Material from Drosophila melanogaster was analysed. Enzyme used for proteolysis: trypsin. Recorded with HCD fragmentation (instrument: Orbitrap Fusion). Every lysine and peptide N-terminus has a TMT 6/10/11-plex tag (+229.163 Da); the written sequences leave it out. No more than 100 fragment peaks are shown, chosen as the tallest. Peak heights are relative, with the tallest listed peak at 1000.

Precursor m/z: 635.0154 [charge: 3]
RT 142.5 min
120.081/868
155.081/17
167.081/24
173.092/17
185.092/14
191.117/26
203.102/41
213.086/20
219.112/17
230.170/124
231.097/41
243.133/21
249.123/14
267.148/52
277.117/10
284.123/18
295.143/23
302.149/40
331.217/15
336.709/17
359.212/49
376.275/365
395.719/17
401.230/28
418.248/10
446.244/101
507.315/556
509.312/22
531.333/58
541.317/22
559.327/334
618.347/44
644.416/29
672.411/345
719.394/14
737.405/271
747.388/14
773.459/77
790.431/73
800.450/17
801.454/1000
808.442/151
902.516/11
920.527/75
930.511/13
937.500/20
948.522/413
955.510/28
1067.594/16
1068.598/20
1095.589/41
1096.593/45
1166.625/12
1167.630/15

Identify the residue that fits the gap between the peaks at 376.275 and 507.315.
Between the peaks lies a gap of 131.040, matching methionine (M), for which the residue mass is 131.040.

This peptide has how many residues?
It contains 12 residues.

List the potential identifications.
ESLLEFFATEMK
Confidence in the match: very high

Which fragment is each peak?
b5 (801.454), imm F (120.081), y2 (507.315), b6 (948.522), y1 (376.275), b4 (672.411), b3 (559.327), y4 (737.405), y5 (808.442), whole tag (230.170), b2 (446.244), a5 (773.459), a6 (920.527), y5-H2O (790.431), a3 (531.333), FF-CO internal (267.148), b1 (359.212), b7 isotope (1096.593), y3-H2O (618.347), TE internal (231.097), TE-CO internal (203.102), b7 (1095.589), a4 (644.416), y6 (955.510), FA-CO internal (191.117), FF internal (295.143), b3-H2O (541.317), LE internal (243.133), TE-H2O internal (213.086), a7 isotope (1068.598), y6-H2O (937.500), FA internal (219.112), y5-H2O++ (395.719), AT internal (173.092), AT-H2O internal (155.081), a7 (1067.594), b8 isotope (1167.630), a1 (331.217), y4-H2O (719.394), EF-CO internal (249.123), b6-H2O (930.511), b8 (1166.625), EF internal (277.117), a2 (418.248)

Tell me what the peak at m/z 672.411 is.
m/z 672.411 represents b4, namely the first 4 residues (ESLL), charge 1+.